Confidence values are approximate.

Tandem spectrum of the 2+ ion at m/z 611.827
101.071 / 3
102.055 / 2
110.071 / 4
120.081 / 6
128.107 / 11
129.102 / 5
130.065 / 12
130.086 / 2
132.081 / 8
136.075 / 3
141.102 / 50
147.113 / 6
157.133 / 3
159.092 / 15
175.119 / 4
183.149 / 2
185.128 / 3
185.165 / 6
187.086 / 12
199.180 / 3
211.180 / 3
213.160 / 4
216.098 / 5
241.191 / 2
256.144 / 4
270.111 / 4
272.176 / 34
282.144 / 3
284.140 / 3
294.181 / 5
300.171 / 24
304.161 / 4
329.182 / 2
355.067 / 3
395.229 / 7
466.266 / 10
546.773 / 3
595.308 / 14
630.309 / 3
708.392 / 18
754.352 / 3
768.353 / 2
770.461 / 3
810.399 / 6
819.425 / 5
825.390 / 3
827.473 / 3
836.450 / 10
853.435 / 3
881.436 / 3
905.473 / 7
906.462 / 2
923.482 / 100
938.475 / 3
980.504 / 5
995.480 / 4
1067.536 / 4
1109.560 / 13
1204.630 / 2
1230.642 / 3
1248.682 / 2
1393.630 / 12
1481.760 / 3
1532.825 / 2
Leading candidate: LWSQIEATFK, 99%
Theoretical neutral mass: 1221.6394 Da
Explained intensity: 58%
Protein match: Cell division cycle 5-like protein (LOC107784858, A0AC58TYD5)
Order not shown by the fragments: none
Annotated peaks:
101.071 / 3 "Imm-Q"
102.055 / 2 "Imm-E"
110.071 / 4 "?"
120.081 / 6 "Imm-F"
128.107 / 11 "?"
129.102 / 5 "y1-H2O"
130.065 / 12 "?"
130.086 / 2 "y1-NH3"
132.081 / 8 "?"
136.075 / 3 "?"
141.102 / 50 "?"
147.113 / 6 "y1"
157.133 / 3 "?"
159.092 / 15 "Imm-W"
175.119 / 4 "?"
183.149 / 2 "?"
185.128 / 3 "?"
185.165 / 6 "?"
187.086 / 12 "?"
199.180 / 3 "?"
211.180 / 3 "?"
213.160 / 4 "?"
216.098 / 5 "internal SQ"
241.191 / 2 "?"
256.144 / 4 "?"
270.111 / 4 "?"
272.176 / 34 "a2"
282.144 / 3 "?"
284.140 / 3 "?"
294.181 / 5 "y2"
300.171 / 24 "b2"
304.161 / 4 "?"
329.182 / 2 "internal SQI"
355.067 / 3 "?"
395.229 / 7 "y3"
466.266 / 10 "y4"
546.773 / 3 "y9-NH3 2+"
595.308 / 14 "y5"
630.309 / 3 "?"
708.392 / 18 "y6"
754.352 / 3 "?"
768.353 / 2 "?"
770.461 / 3 "?"
810.399 / 6 "?"
819.425 / 5 "y7-NH3"
825.390 / 3 "?"
827.473 / 3 "?"
836.450 / 10 "y7"
853.435 / 3 "?"
881.436 / 3 "?"
905.473 / 7 "y8-H2O"
906.462 / 2 "y8-NH3"
923.482 / 100 "y8"
938.475 / 3 "?"
980.504 / 5 "?"
995.480 / 4 "?"
1067.536 / 4 "?"
1109.560 / 13 "y9"
1204.630 / 2 "?"
1230.642 / 3 "?"
1248.682 / 2 "?"
1393.630 / 12 "?"
1481.760 / 3 "?"
1532.825 / 2 "?"

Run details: Origin (species): Nicotiana benthamiana. Experimental condition: material: leaf nuclear fractions and isolated Cajal bodies; extract: fluorescence-activated sorted nuclei and particles, crosslink reversed; method: label-free, Orbitrap Exploris 480, top20 HCD; pooled peak list. The protease here was trypsin. Processing: isotope clusters collapsed and converted to charge 1; other peaks left as measured.